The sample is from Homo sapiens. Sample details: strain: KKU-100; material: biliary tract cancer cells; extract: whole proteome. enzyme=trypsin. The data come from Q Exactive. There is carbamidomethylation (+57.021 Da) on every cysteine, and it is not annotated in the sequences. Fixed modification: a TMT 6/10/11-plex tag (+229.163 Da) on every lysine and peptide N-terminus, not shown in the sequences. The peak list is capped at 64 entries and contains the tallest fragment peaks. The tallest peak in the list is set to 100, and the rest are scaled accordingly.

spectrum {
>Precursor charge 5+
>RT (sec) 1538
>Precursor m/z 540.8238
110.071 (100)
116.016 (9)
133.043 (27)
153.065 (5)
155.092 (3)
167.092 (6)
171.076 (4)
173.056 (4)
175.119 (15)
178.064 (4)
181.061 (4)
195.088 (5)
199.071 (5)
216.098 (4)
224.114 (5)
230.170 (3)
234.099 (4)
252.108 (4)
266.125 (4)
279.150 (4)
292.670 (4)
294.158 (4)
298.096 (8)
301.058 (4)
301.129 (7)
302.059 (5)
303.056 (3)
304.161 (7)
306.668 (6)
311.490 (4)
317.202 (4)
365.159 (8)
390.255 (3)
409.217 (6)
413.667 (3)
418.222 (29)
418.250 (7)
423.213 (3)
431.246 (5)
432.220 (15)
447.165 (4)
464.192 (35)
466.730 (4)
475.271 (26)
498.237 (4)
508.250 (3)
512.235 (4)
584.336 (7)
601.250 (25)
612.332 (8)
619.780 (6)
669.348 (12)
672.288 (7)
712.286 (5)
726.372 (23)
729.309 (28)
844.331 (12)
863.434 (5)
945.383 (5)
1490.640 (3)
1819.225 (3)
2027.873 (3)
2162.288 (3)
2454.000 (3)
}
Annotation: 110.071 = imm. H, 133.043 = imm. C(cam), 167.092 = GH-CO internal, 173.056 = DG internal, 175.119 = y1, 195.088 = GH internal, 216.098 = TN internal, 230.170 = whole tag, 252.108 = GHG internal, 266.125 = GAH internal, 298.096 = HC internal, 301.129 = y4 2+, 304.161 = y2, 306.668 = b4 2+, 317.202 = b1, 365.159 = y6 2+, 390.255 = a2, 413.667 = y7-H2O 2+, 418.250 = b2, 423.213 = b7-H2O 2+, 432.220 = b7 2+, 447.165 = y3-NH3, 464.192 = y3, 475.271 = b3, 512.235 = b8 2+, 584.336 = a4, 601.250 = y4, 612.332 = b4, 619.780 = b10 2+, 669.348 = b5, 672.288 = y5, 712.286 = y6-NH3, 726.372 = b6, 729.309 = y6, 844.331 = y7, 863.434 = b7, 945.383 = y8
Sequences that fit:
  STGHGGHCTNCQDNTDGAHCER: 0.99
Modifications: only the fixed ones; Elemental formula: C99[13C]4H159N38[15N]O41S3; Monoisotopic mass: 2699.0822 Da; Explained intensity: 77%; Backbone bonds with an ion: 17 of 21; Protein: Laminin subunit gamma-1 (LAMC1, P11047); Protein positions: 360-381; Precursor neutral mass: 2699.083 Da; Residues the ladder does not order: T9-N10, C11-N14